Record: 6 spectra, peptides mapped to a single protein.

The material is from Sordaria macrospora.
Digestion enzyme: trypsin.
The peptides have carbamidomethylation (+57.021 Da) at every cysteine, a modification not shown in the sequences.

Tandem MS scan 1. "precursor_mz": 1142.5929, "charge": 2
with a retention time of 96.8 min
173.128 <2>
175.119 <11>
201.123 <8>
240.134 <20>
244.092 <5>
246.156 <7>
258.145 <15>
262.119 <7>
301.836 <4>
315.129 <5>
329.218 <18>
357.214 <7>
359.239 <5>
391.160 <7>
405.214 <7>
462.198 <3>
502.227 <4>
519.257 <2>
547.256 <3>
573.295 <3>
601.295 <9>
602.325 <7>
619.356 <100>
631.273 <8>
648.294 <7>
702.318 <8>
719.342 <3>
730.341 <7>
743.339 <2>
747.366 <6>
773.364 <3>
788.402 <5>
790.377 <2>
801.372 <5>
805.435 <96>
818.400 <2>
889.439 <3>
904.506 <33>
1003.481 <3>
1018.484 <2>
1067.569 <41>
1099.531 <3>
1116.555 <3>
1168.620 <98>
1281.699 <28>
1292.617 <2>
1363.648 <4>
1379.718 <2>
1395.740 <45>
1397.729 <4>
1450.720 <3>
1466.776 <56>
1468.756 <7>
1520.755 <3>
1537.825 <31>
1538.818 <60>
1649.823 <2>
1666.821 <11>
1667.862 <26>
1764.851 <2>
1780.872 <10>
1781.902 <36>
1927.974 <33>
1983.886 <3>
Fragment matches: 175.119 = y(1), 246.156 = y(2), 359.239 = y(3), 619.356 = y(5), 805.435 = y(6), 904.506 = y(7), 1067.569 = y(8), 1168.620 = y(9), 1281.699 = y(10), 1395.740 = y(11), 1466.776 = y(12), 1537.825 = y(13), 1927.974 = y(16), 201.123 = b(2), 258.145 = b(3), 357.214 = b(4), 747.366 = b(7), 818.400 = b(8), 889.439 = b(9), 1003.481 = b(10), 1116.555 = b(11), 602.325 = y(5)-NH3, 788.402 = y(6)-NH3, 1649.823 = y(14)-NH3, 240.134 = b(3)-H2O, 601.295 = b(6)-NH3, 730.341 = b(7)-NH3, 801.372 = b(8)-NH3, 1099.531 = b(11)-NH3, 1363.648 = b(13)-NH3, 173.128 = a(2), 329.218 = a(4), 244.092 = int(NE), 262.119 = int(FN), 315.129 = int(NEA), 391.160 = int(FNE), 405.214 = int(TGVF), 462.198 = int(FNEA)
Proposed sequence: VTGVFNEAANITYVWPYLAR (confidence 99%)

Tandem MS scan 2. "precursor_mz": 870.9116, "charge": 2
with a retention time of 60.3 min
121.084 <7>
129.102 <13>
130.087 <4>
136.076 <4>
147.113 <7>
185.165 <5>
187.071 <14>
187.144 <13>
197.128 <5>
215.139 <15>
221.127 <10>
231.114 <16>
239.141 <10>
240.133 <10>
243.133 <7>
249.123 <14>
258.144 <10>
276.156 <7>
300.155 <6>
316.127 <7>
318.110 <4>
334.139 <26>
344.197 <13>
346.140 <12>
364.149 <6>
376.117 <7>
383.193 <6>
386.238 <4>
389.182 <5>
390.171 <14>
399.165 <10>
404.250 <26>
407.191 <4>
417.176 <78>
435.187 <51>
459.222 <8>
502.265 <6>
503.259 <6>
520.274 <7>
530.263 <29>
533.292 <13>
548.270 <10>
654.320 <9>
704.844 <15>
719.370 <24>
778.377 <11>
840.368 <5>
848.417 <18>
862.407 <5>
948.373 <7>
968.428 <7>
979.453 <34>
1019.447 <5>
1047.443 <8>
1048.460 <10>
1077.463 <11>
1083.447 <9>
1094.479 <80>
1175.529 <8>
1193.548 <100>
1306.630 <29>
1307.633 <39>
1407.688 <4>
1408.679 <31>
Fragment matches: 147.113 = y(1), 276.156 = y(2), 404.250 = y(3), 533.292 = y(4), 719.370 = y(5), 848.417 = y(6), 979.453 = y(7), 1094.479 = y(8), 1193.548 = y(9), 1306.630 = y(10), 1407.688 = y(11), 187.071 = b(2), 334.139 = b(3), 435.187 = b(4), 548.270 = b(5), 129.102 = y(1)-H2O, 130.087 = y(1)-NH3, 258.144 = y(2)-H2O, 386.238 = y(3)-H2O, 1077.463 = y(8)-NH3, 1175.529 = y(9)-H2O, 316.127 = b(3)-H2O, 417.176 = b(4)-H2O, 530.263 = b(5)-H2O, 407.191 = a(4), 520.274 = a(5), 187.144 = int(TI-CO), 197.128 = int(TI-H2O), 215.139 = int(TI), 221.127 = int(FT-CO), 231.114 = int(FT-H2O), 249.123 = int(FT), 346.140 = int(VDM), 364.149 = int(DFT), 376.117 = int(DME), 1307.633 = y(10) isotope
Proposed sequence: ADFTIVDMEWEKEK (confidence 99%)

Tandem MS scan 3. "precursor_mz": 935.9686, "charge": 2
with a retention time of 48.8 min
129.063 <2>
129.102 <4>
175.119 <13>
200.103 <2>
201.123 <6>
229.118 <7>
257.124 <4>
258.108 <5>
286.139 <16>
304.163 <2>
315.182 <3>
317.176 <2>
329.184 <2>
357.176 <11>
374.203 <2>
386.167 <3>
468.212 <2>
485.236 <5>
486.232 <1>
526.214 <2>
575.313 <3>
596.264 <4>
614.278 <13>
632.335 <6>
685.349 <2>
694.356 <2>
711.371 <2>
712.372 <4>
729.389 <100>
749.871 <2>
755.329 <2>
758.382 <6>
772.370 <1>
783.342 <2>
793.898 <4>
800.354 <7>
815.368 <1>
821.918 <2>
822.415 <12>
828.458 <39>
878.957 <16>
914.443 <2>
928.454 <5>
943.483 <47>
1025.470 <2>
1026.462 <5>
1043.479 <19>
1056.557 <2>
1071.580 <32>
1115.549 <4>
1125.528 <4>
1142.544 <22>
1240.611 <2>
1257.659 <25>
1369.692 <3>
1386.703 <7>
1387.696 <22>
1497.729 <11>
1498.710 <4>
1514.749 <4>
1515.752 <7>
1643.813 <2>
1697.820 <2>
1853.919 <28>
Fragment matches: 175.119 = y(1), 304.163 = y(2), 575.313 = y(5), 632.335 = y(6), 729.389 = y(7), 828.458 = y(8), 943.483 = y(9), 1071.580 = y(10), 1257.659 = y(11), 1386.703 = y(12), 1514.749 = y(13), 821.918 = y(15)++, 229.118 = b(2), 286.139 = b(3), 357.176 = b(4), 485.236 = b(5), 614.278 = b(6), 800.354 = b(7), 928.454 = b(8), 1043.479 = b(9), 1142.544 = b(10), 711.371 = y(7)-H2O, 1497.729 = y(13)-NH3, 468.212 = b(5)-NH3, 596.264 = b(6)-H2O, 1025.470 = b(9)-H2O, 1026.462 = b(9)-NH3, 1125.528 = b(10)-NH3, 201.123 = a(2), 329.184 = a(4), 200.103 = int(AQ), 257.124 = int(GAQ), 258.108 = int(QE), 315.182 = int(WK), 386.167 = int(GAQE)
Proposed sequence: DLGAQEWKDVPGGTIER (confidence 99%)

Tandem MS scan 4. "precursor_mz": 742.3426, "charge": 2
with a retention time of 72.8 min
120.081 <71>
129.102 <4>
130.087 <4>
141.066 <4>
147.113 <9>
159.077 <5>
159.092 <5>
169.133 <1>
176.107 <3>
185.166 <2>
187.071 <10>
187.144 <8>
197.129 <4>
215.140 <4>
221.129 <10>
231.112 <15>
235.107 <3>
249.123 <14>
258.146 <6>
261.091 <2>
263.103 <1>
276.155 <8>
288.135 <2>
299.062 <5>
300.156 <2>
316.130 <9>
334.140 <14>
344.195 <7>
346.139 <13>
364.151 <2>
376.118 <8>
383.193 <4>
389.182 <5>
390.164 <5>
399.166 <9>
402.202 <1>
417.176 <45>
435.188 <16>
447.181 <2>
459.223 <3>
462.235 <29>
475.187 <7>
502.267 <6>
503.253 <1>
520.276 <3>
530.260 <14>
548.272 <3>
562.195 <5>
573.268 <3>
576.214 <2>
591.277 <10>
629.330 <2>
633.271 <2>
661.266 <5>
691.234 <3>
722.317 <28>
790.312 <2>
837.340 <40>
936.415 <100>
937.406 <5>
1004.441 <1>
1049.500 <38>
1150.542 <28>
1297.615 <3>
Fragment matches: 147.113 = y(1), 276.155 = y(2), 462.235 = y(3), 591.277 = y(4), 722.317 = y(5), 837.340 = y(6), 936.415 = y(7), 1049.500 = y(8), 1150.542 = y(9), 1297.615 = y(10), 187.071 = b(2), 334.140 = b(3), 435.188 = b(4), 548.272 = b(5), 129.102 = y(1)-H2O, 130.087 = y(1)-NH3, 258.146 = y(2)-H2O, 573.268 = y(4)-H2O, 316.130 = b(3)-H2O, 417.176 = b(4)-H2O, 530.260 = b(5)-H2O, 629.330 = b(6)-H2O, 1004.441 = b(9)-H2O, 159.077 = a(2), 520.276 = a(5), 187.144 = int(TI-CO), 197.129 = int(TI-H2O), 215.140 = int(TI), 221.129 = int(FT-CO), 231.112 = int(FT-H2O), 235.107 = int(DF-CO), 249.123 = int(FT), 261.091 = int(ME), 263.103 = int(DF), 346.139 = int(DFT-H2O), 364.151 = int(DFT), 376.118 = int(DME), 475.187 = int(VDME), 562.195 = int(DMEW), 576.214 = int(MEWE), 120.081 = imm(F), 159.092 = imm(W)
Proposed sequence: ADFTIVDMEWEK (confidence 99%)

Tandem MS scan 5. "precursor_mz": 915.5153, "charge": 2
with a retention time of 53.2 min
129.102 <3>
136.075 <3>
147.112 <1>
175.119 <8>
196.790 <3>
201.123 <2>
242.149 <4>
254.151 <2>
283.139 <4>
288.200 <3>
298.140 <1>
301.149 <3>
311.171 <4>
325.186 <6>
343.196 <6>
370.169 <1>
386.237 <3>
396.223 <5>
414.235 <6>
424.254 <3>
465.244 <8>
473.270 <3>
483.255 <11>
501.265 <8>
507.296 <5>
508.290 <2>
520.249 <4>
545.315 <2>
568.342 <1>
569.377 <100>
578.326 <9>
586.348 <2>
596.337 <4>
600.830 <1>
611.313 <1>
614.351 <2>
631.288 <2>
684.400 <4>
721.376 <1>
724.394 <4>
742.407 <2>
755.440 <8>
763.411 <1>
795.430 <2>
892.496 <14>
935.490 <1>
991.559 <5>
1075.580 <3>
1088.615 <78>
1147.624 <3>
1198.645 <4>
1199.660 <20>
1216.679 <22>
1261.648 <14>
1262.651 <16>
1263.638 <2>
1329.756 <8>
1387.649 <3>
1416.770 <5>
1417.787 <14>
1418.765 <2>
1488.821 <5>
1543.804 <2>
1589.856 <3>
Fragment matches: 175.119 = y(1), 288.200 = y(2), 569.377 = y(5), 684.400 = y(6), 755.440 = y(7), 892.496 = y(8), 991.559 = y(9), 1088.615 = y(10), 1216.679 = y(11), 1329.756 = y(12), 1416.770 = y(13), 242.149 = b(3), 343.196 = b(4), 414.235 = b(5), 501.265 = b(6), 614.351 = b(7), 742.407 = b(8), 1075.580 = b(11), 1261.648 = b(13), 1199.660 = y(11)-NH3, 325.186 = b(4)-H2O, 396.223 = b(5)-H2O, 483.255 = b(6)-H2O, 596.337 = b(7)-H2O, 724.394 = b(8)-H2O, 763.411 = b(16)-NH3++, 386.237 = a(5), 473.270 = a(6), 201.123 = int(SI), 520.249 = int(PVHAD), 1262.651 = b(13) isotope
Proposed sequence: AGITASIQPVHADPAILR (confidence 99%)

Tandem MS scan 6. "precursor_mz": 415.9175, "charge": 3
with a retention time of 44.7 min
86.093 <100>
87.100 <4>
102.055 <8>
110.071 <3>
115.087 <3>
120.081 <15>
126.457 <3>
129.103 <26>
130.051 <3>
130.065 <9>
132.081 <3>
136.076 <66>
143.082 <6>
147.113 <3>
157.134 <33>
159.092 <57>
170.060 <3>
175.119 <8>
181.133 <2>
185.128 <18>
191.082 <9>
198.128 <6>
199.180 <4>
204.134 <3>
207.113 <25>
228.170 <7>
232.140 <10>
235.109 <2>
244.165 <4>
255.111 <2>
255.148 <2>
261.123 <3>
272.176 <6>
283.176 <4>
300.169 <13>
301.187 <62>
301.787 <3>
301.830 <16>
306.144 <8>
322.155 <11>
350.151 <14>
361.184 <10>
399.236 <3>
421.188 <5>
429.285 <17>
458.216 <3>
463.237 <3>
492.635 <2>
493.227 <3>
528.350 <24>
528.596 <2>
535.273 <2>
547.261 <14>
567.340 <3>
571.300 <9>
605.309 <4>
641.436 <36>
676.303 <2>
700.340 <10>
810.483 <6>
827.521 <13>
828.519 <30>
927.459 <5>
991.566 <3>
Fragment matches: 147.113 = y(1), 204.134 = y(2), 301.187 = y(3), 429.285 = y(4), 528.350 = y(5), 641.436 = y(6), 827.521 = y(7), 185.128 = b(2), 605.309 = b(5), 129.103 = y(1)-H2O, 283.176 = y(3)-H2O, 810.483 = y(7)-NH3, 157.134 = a(2), 228.170 = a(3), 115.087 = int(AA-CO), 143.082 = int(AA), 207.113 = int(AY-CO), 235.109 = int(AY), 272.176 = int(WL-CO), 300.169 = int(WL), 306.144 = int(AAY), 322.155 = int(YW-CO), 350.151 = int(YW), 399.236 = int(WLV), 421.188 = int(AYW), 463.237 = int(YWL), 136.076 = imm(Y), 159.092 = imm(W)
Proposed sequence: IAAYWLVKPGK (confidence 99%)

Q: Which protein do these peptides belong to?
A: Amidohydrolase 3 domain-containing protein (SMACR_01410, A0A8S8ZXU6).

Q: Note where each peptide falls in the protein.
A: DLGAQEWKDVPGGTIER (173-189), VTGVFNEAANITYVWPYLAR (195-214), IAAYWLVKPGK (269-279), AGITASIQPVHADPAILR (406-423), ADFTIVDMEWEK (523-534), ADFTIVDMEWEKEK (523-536).

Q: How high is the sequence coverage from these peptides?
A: 80 of 557 amino acid residues (14%).